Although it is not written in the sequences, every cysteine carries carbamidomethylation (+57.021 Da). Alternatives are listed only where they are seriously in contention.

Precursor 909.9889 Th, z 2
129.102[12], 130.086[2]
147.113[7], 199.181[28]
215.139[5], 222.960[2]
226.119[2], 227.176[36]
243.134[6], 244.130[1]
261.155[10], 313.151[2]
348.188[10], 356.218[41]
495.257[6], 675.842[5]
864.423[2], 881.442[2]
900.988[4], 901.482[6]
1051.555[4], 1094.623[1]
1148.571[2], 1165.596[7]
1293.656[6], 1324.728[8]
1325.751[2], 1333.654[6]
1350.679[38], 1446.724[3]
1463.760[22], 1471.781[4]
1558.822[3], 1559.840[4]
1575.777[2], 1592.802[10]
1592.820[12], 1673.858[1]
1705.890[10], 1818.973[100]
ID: ILEIGQNGIRTEFSNK
Estimated probability: 99%
Modified residues: none; Monoisotopic mass: 1817.9636 Da; Explained intensity: 94%; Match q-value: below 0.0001; From protein: Uncharacterized protein (NVIE_026960, A0A060HND6); Position in protein: 25-40; Observed mass: 1817.963 Da; Residues whose order the peaks leave open: G8-I9, T11-E12
Annotated peaks:
147.11  y(1)
261.16  y(2)
348.19  y(3)
495.26  y(4)
881.44  y(7)
1051.56  y(9)
1165.60  y(10)
1293.66  y(11)
1350.68  y(12)
675.84  y(12)++
1463.76  y(13)
1592.80  y(14)
1705.89  y(15)
227.18  b(2)
356.22  b(3)
1094.62  b(10)
1324.73  b(12)
1471.78  b(13)
1558.82  b(14)
129.10  y(1)-H2O
130.09  y(1)-NH3
244.13  y(2)-NH3
864.42  y(7)-NH3
1148.57  y(10)-NH3
1333.65  y(12)-NH3
1446.72  y(13)-NH3
1575.78  y(14)-NH3
199.18  a(2)
900.99  precursor-H2O++
901.48  precursor-NH3++
1818.97  precursor
215.14  int. LE-CO
243.13  int. LE

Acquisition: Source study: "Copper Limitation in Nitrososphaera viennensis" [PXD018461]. Origin (species): Nitrososphaera viennensis EN76. Sample details: strain: EN76; material: cells; treatment: copper limitation (TETA chelator); time: 13 days; extract: TRIzol protein extract. Proteins were digested with trypsin. Mass spectrometer used: Q Exactive Plus. Note that fragments of known charge are reported as if singly charged.